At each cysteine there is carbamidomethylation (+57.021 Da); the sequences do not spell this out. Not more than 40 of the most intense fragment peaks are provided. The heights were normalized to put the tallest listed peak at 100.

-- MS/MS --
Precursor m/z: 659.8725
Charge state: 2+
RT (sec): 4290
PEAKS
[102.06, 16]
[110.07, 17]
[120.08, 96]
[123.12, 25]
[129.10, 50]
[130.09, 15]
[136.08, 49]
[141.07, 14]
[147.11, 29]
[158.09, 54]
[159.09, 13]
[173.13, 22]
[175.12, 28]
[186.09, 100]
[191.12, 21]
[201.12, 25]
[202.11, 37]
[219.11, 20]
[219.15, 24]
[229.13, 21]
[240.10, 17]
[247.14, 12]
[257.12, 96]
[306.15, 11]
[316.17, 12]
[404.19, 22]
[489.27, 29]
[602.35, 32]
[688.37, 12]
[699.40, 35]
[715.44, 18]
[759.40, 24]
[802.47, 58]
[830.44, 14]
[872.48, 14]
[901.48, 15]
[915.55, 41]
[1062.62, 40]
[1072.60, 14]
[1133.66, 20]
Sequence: NAAFLSLGGEIVK (confident, 99%)
Modified residues: none; Error: +0.9 ppm; Intensity explained: 64%; Bonds covered: 7 of 12; Protein's organism: Ectocarpus siliculosus; Order taken from the database: N1-A2, G8-V12
Fragment assignments:
y1: 147.11
y6: 602.35
y7: 715.44
y8: 802.47
y9: 915.55
y10: 1062.62
y11: 1133.66
b2: 186.09
b3: 257.12
b4: 404.19
y1-H2O: 129.10
y1-NH3: 130.09
b3-NH3: 240.10
a2: 158.09
a3: 229.13
internal-LS-CO: 173.13
internal-LS: 201.12
imm E: 102.06
imm F: 120.08
Probably mixed in: AFSLAMPLPSGTK, charge 2, m/z 660.36; its peaks: b2 219.11, b3 306.15, y5 489.27, y7 699.40, y8 830.44, y9 901.48

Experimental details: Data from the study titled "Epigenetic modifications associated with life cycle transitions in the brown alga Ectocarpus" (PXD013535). The sample was obtained from Ectocarpus siliculosus. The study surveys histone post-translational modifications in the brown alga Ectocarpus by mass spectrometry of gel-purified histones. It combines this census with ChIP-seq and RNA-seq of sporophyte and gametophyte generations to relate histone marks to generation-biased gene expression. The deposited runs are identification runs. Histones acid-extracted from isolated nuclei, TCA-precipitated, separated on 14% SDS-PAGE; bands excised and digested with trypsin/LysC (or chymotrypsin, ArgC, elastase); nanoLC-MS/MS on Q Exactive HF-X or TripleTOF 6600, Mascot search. Sample details: strain: Ec32; material: histones from isolated nuclei; extract: acid-extracted histones, SDS-PAGE gel band, protease digest. Proteins were digested with trypsin. Peptides were fragmented with HCD and the spectra were recorded on Q Exactive HF-X.